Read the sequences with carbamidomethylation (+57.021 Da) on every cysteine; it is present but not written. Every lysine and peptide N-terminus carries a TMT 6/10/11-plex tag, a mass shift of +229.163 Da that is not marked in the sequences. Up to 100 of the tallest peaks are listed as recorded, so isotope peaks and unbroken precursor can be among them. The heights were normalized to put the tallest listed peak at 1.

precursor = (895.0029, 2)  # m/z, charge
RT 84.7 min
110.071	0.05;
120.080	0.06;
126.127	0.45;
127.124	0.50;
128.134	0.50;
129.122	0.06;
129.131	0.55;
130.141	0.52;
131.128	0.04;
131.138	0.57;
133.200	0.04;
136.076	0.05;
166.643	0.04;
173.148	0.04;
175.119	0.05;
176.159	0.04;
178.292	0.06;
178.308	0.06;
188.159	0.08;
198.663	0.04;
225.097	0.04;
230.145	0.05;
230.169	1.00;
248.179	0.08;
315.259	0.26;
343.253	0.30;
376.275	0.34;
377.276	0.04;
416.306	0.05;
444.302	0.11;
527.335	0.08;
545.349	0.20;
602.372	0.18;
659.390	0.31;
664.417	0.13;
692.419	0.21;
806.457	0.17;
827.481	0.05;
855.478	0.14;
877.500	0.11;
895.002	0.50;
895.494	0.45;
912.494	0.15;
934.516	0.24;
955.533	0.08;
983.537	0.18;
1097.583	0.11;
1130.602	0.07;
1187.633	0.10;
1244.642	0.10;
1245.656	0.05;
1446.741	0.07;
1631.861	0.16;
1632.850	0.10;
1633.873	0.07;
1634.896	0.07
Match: LTTFYGAFGPEK (0.99)
Calculated mass: 1787.9864 Da
Precursor error: +2.7 ppm
Intensity explained: 83%
Bond coverage: 10 of 11
Neutral mass: 1787.991 Da
Order taken from the database: P10-E11
Marked peaks: imm. F 120.080, reporter 126.127, reporter 127.124, reporter 128.134, reporter 129.131, reporter 130.141, reporter 131.138, imm. Y 136.076, cleaved tag 230.169, a1 315.259, b1 343.253, y1 376.275, y1 13C 377.276, a2 416.306, b2 444.302, b3-H2O 527.335, b3 545.349, y3 602.372, y4 659.390, a4 664.417, b4 692.419, y5 806.457, a5 827.481, b5 855.478, y6 877.500, precursor++ 895.002, b6 912.494, y7 934.516, b7 983.537, y8 1097.583, b8 1130.602, b9 1187.633, y9 1244.642, y9 13C 1245.656, y11 1446.741

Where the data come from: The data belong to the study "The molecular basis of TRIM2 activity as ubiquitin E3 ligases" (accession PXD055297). The study's record names Homo sapiens and Mus musculus. Sample details: method: TMT isobaric labelling, high pH reversed-phase fractionation, nanoLC-MS/MS DDA; fraction: fraction 7. Digestion was done with trypsin. These are HCD spectra.